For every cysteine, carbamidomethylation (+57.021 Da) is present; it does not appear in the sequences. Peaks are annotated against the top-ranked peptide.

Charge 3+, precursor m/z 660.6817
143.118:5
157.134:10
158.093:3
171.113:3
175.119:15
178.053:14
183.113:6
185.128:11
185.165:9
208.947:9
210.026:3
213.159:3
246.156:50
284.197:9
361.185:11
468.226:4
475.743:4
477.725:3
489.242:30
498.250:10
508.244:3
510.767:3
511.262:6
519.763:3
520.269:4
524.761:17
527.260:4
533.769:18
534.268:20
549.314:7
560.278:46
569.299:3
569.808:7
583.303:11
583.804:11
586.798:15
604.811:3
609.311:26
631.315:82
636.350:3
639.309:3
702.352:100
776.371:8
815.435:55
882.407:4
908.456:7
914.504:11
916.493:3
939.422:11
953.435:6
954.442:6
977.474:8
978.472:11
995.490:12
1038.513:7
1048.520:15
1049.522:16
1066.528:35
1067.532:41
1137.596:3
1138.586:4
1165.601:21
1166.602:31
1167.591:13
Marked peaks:
- y1, 175.119
- y2, 246.156
- y3, 361.185
- y4, 489.242
- y5, 560.278
- y6, 631.315
- y7, 702.352
- y8, 815.435
- y9, 914.504
- b2, 171.113
- b3, 284.197
- b6, 549.314
- b7, 636.350
- b11, 908.456
- b12, 995.490
- b12²⁺, 498.250
- b13, 1066.528
- b13²⁺, 533.769
- b14, 1165.601
- b14²⁺, 583.303
- y1-NH3, 158.093
- y17-NH3²⁺, 776.371
- b12-H2O, 977.474
- b13-H2O, 1048.520
- b13-H2O²⁺, 524.761
- a2, 143.118
- a14, 1137.596
- int LA-CO, 157.134
- int LA, 185.128
- int VL-CO, 185.165
- int VL, 213.159
- b13²⁺ M+1, 534.268
- b14²⁺ M+1, 583.804
- b13-H2O M+1, 1049.522
- b13 M+1, 1067.532
Best hit: LGLAGHSTGGGSAVLAAAQDAR
Estimated probability: 99%
Modifications: none
Monoisotopic mass: 1979.0185 Da
Mass error: +2.4 ppm
Intensity explained: 77%
Cleavages seen: 15 of 21
Protein: PET hydrolase/cutinase-like domain-containing protein (RAM_03750, A0A9R0NRD4)
Position in protein: 117-138
Species: Amycolatopsis mediterranei
Neutral mass: 1979.023 Da
Order not fixed by the main ion series: L1-G2, A4-H6, T8-G11

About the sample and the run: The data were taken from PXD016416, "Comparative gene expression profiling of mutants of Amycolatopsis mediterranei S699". Source organism: Amycolatopsis mediterranei S699. Sample details: material: cells. Digestion: trypsin. Instrument for these spectra: Q Exactive.